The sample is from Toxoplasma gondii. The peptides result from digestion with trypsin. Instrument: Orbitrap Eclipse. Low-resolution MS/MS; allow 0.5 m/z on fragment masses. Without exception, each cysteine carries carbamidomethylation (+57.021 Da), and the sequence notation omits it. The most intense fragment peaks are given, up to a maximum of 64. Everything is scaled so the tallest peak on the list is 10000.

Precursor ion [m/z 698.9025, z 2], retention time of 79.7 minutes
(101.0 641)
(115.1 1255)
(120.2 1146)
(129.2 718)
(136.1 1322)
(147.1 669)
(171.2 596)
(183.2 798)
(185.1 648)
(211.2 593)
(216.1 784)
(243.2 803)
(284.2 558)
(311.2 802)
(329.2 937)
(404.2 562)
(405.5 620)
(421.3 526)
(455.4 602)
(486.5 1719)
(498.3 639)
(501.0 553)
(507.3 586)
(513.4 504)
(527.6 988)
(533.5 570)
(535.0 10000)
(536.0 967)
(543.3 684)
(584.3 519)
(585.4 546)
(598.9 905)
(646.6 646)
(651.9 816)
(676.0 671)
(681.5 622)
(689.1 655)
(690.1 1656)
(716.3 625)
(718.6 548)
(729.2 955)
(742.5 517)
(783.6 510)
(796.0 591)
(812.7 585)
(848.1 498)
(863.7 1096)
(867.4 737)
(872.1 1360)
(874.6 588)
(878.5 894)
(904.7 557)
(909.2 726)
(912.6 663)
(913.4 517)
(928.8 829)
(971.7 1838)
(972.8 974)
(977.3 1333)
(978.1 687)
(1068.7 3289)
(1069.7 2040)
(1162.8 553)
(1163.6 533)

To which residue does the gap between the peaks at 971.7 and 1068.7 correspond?
Delta = 97.0; match: proline (P) (residue mass 97.1).

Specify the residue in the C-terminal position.
It is arginine (R).

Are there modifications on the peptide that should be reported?
No, none to report.

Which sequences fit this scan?
1) QSLPPGVSLPFVR, strong, 95%

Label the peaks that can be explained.
| m/z | ion |
|---|---|
| 421.3 | y_3 |
| 718.6 | y_6 |
| 874.6 | y_8 |
| 971.7 | y_9 |
| 486.5 | y_9^2 |
| 1068.7 | y_10 |
| 535.0 | y_10^2 |
| 216.1 | b_2 |
| 329.2 | b_3 |
| 404.2 | y_3-NH3 |
| 311.2 | b_3-H2O |
| 101.0 | a_1 |
| 690.1 | precursor-H2O^2 |
| 120.2 | Imm-F |
| 972.8 | y_9 M+1 |
| 1069.7 | y_10 M+1 |

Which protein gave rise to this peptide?
Proteophosphoglycan PPG1 (PPG1, A0A125YQC7), residues 1342 to 1354.

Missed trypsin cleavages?
No missed cleavages.